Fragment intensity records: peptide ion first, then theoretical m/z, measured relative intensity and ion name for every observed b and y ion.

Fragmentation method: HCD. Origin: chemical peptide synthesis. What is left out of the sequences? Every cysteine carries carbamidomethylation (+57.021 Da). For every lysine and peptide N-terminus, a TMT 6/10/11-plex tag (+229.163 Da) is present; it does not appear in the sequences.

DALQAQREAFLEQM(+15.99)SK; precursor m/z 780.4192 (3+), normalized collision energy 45
345.197=0.82 b1
376.276=0.55 y1
416.234=0.63 b2
463.308=0.44 y2
506.790=0.12 b7²⁺
529.318=0.70 b3
571.312=0.10 b8²⁺
606.830=0.17 b9²⁺
610.343=0.02 y3
657.377=1.00 b4
680.365=0.21 b10²⁺
728.414=0.45 b5
736.907=0.13 b11²⁺
738.402=0.01 y4
801.428=0.20 b12²⁺
856.473=0.27 b6
865.457=0.03 b13²⁺
962.512=0.02 y14²⁺
980.528=0.02 y6
1012.574=0.02 b7
1141.616=0.03 b8
1212.653=0.02 b9
1359.722=0.06 b10
1601.849=0.03 b12

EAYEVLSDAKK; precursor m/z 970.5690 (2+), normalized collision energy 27
359.213=0.25 b1
376.276=0.25 y1
430.250=0.25 b2
593.313=0.24 b3
609.895=0.09 y7²⁺
722.356=0.34 b4
733.534=0.14 y2
782.935=0.10 b10²⁺
791.466=0.16 y10²⁺
804.571=1.00 y3
821.424=0.39 b5
919.598=0.10 y4
934.508=0.30 b6
1006.630=0.33 y5
1021.540=0.08 b7
1119.714=0.22 y6
1136.567=0.59 b8
1218.782=0.27 y7
1347.825=0.13 y8

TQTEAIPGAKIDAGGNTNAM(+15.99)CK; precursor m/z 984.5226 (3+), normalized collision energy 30
331.218=0.15 b1
376.276=0.08 y1
459.276=0.08 b2
536.306=0.08 y2
689.367=0.15 b4
728.432=0.15 b10²⁺
760.404=0.31 b5
784.974=0.23 b11²⁺
842.488=1.00 b12²⁺
873.488=0.69 b6
878.006=0.15 b13²⁺
992.049=0.08 b16²⁺
1040.040=0.46 y16²⁺
1099.594=0.15 b18²⁺
1132.101=0.08 y18²⁺
1268.593=0.31 y10

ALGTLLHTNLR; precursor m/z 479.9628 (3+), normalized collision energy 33
175.119=0.18 y1
288.203=0.05 y2
301.207=0.11 b1
320.680=0.72 y5²⁺
377.222=0.13 y6²⁺
402.246=0.18 y3
414.291=0.11 b2
433.764=0.03 y7²⁺
468.297=0.10 b7²⁺
471.313=0.24 b3
503.294=1.00 y4
512.799=0.02 y9²⁺
518.821=0.04 b8²⁺
569.341=0.02 y10²⁺
572.361=0.98 b4
575.843=0.03 b9²⁺
632.385=0.02 b10²⁺
640.353=0.91 y5
685.445=0.78 b5
753.437=0.22 y6
798.529=0.31 b6
866.521=0.02 y7
1024.590=0.02 y9

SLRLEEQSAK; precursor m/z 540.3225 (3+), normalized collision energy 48
293.697=0.22 b3²⁺
317.202=0.34 b1
376.276=1.00 y1
414.761=0.14 b5²⁺
430.286=0.33 b2
447.313=0.51 y2
479.282=0.13 b6²⁺
534.345=0.45 y3
543.311=0.05 b7²⁺
586.387=0.06 b3
586.827=0.05 b8²⁺
622.346=0.04 b9²⁺
662.403=0.11 y4
791.446=0.07 y5
828.514=0.07 b5
920.489=0.04 y6
1033.573=0.04 y7
1172.647=0.04 b8

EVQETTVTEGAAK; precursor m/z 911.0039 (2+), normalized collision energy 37
359.213=1.00 b1
376.276=0.59 y1
447.313=0.41 y2
458.281=0.56 b2
518.350=0.16 y3
575.371=0.61 y4
586.340=0.48 b3
704.414=0.24 y5
715.382=0.51 b4
805.462=0.57 y6
816.430=0.32 b5
904.530=0.20 y7
917.478=0.35 b6
1005.578=0.20 y8
1016.546=0.24 b7
1106.625=0.22 y9
1117.594=0.13 b8
1235.668=0.14 y10
1246.636=0.11 b9
1303.658=0.09 b10
1363.727=0.11 y11
1374.695=0.10 b11
1445.732=0.06 b12
1462.795=0.09 y12

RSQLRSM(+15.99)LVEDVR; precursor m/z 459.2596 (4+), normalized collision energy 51
175.119=0.53 y1
193.639=0.03 b1²⁺
237.155=0.02 b2²⁺
274.187=1.00 y2
290.854=0.09 b5³⁺
301.185=0.07 b3²⁺
319.865=0.04 b6³⁺
357.727=0.04 b4²⁺
389.214=0.05 y3
435.777=0.03 b5²⁺
473.303=0.06 b2
479.293=0.02 b6²⁺
518.257=0.05 y4
601.362=0.02 b3
617.325=0.04 y5
714.446=0.03 b4